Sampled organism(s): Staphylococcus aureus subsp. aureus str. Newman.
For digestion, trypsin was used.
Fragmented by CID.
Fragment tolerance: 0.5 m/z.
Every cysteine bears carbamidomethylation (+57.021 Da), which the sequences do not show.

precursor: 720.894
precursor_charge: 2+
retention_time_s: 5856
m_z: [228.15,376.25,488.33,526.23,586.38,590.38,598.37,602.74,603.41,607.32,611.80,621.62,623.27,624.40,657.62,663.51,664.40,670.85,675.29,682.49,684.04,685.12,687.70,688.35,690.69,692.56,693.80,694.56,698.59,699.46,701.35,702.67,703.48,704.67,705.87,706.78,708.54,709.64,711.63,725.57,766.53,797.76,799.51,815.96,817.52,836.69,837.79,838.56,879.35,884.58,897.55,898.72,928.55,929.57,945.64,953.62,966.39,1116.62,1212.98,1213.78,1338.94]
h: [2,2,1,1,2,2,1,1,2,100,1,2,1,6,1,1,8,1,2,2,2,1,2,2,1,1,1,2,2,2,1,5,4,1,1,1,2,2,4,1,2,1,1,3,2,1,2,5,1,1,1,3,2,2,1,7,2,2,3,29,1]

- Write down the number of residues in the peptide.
  The peptide is 13 residues long.

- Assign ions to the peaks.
  624.40 y6 | 838.56 y8 | 953.62 y9 | 1213.78 y11 | 607.32 y11(2+) | 664.40 y12(2+) | 228.15 b2 | 699.46 b6-NH3 | 688.35 a6

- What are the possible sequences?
  INPYDITGAEVLK[+8.0142]
Match confidence: 99%

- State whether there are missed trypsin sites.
  Missed sites: 0.